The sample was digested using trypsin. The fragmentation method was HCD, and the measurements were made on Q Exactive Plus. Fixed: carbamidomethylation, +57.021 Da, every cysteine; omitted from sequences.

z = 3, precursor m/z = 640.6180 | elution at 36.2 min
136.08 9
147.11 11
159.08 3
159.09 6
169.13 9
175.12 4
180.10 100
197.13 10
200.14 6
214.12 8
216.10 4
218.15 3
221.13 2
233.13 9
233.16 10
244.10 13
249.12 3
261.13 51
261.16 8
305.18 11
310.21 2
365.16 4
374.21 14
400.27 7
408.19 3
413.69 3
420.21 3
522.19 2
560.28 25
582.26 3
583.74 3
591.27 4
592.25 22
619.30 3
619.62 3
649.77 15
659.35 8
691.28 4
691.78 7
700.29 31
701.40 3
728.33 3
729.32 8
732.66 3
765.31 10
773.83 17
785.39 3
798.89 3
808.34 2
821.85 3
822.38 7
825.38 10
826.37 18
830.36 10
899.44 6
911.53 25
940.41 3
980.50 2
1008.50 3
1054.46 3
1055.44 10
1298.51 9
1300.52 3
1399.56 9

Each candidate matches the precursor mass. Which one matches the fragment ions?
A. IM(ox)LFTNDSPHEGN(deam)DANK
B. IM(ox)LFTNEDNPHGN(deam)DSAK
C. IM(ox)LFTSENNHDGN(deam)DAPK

Best fit: B

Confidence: 95%
Fragment assignments: y1 at 147.11 | internal-SA at 159.08 | b2-CH4SO at 197.13 | y2-H2O at 200.14 | internal-TN at 216.10 | y2 at 218.15 | internal-FT-CO at 221.13 | a2 at 233.13 | internal-LF-CO at 233.16 | internal-FT at 249.12 | b2 at 261.13 | internal-LF at 261.16 | y3 at 305.18 | b3-CH4SO at 310.21 | y7^2+ at 365.16 | b3 at 374.21 | internal-M(ox)LF at 408.19 | y8^2+ at 413.69 | y4 at 420.21 | internal-PHGN(deam)D at 522.19 | y11-H2O^2+ at 583.74 | y6 at 592.25 | y12^2+ at 649.77 | y13-H2O^2+ at 691.28 | y13-NH3^2+ at 691.78 | y13^2+ at 700.29 | y7 at 729.32 | y14-NH3^2+ at 765.31 | y14^2+ at 773.83 | b14^2+ at 808.34 | y15-NH3^2+ at 821.85 | y8 at 826.37 | y15^2+ at 830.36 | y9 at 940.41 | y10 at 1055.44 | y12 at 1298.51 | y13 at 1399.56